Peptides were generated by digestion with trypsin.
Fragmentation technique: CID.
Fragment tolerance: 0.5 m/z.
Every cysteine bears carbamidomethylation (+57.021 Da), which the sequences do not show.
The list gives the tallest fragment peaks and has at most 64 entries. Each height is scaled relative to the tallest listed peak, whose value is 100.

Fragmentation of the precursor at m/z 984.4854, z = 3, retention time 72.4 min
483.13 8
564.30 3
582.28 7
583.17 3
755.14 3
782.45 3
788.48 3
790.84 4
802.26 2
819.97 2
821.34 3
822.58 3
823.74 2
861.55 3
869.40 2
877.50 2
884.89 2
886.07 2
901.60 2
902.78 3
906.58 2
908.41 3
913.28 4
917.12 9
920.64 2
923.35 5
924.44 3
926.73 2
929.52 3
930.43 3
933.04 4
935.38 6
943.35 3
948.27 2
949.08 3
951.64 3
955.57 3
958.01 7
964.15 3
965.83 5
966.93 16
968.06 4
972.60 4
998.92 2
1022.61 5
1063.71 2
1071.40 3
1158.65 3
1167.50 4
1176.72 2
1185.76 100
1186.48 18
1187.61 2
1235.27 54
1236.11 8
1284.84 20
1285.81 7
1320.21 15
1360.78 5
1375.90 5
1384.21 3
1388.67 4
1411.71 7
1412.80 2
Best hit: SPQAVVPFETEQHLETSYSYLDVVGR
ID confidence: high, 99%
Alternative assignments: none in contention
Mods: none | Theoretical neutral mass: 2950.4349 Da | Backbone bonds with an ion: 14 of 25 | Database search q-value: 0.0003 | Precursor neutral mass: 2950.434 Da
Peak annotations: y7 = 821.34; y8 +S = 908.41; y9 +Y = 1071.40; y10 +S = 1158.65; y12 +ET = 1388.67; y14^2 +HL = 819.97; y17^2 +TEQ = 998.92; y18^2 +E = 1063.71; y20^2 +PF = 1185.76; y21^2 +V = 1235.27; y22^2 +V = 1284.84; y23^2 +A = 1320.21; y24^2 +Q = 1384.21; b5 = 483.13; b6 +V = 582.28; b14^2 = 782.45; b18^2 = 1022.61; b24^2 = 1360.78; y24-H2O^3 = 917.12; b6-H2O = 564.30; b6 13C = 583.17